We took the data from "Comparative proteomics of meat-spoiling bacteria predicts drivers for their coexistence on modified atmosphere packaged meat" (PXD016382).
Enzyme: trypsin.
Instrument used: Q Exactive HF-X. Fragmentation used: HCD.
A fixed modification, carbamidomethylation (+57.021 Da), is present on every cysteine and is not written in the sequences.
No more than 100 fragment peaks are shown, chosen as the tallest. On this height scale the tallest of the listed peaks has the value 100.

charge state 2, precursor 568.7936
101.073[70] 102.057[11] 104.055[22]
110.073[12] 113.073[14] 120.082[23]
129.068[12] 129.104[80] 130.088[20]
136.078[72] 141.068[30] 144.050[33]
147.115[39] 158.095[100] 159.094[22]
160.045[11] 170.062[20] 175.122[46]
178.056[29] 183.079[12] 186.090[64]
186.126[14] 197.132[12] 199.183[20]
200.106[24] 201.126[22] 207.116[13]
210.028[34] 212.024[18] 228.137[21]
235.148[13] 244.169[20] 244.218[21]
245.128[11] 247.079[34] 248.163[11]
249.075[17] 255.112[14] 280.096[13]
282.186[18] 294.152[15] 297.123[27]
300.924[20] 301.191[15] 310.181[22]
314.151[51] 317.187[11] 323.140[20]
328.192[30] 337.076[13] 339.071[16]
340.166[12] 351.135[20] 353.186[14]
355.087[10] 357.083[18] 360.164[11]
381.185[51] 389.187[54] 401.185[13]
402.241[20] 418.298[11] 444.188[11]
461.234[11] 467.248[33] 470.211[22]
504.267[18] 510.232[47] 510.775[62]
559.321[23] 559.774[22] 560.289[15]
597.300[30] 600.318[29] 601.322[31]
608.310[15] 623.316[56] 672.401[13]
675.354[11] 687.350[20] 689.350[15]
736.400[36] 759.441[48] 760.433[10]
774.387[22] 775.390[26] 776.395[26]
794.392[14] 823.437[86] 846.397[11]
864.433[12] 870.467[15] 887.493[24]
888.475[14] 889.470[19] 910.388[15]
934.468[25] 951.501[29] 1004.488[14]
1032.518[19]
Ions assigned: 147.115 y1, 294.152 y2, 381.185 y3, 510.232 y4, 623.316 y5, 736.400 y6, 823.437 y7, 951.501 y8, 186.090 b2, 314.151 b3, 401.185 b4, 129.104 y1-18, 130.088 y1-17, 317.187 y3-64, 559.321 y5-64, 672.401 y6-64, 759.441 y7-64, 887.493 y8-64, 934.468 y8-17, 467.248 y8-18^2, 297.123 b3-17, 158.095 a2, 101.073 imm Q, 102.057 imm E, 104.055 imm M
Best match: NAQSLLESM[Oxidation]K (very high, 99%)
Modified residues: oxidation on M9
Formula: C46H81N13O18S
Monoisotopic mass: 1135.5543 Da
Matched intensity: 40%
Cleavages seen: 8 of 9
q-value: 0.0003
From protein: ABC transporter (ATP-binding protein) efflux of cationic peptides bacitracin ABC efflux transporter (yxdL, A0A1D2L950)
Protein's organism: Brochothrix thermosphacta
Precursor neutral mass: 1135.573 Da
Probable second peptide in the scan: MDLSSPAAADR (2+), giving 175.122 y1, 247.079 b2, 360.164 b3, 600.318 y6, 687.350 y7, 774.387 y8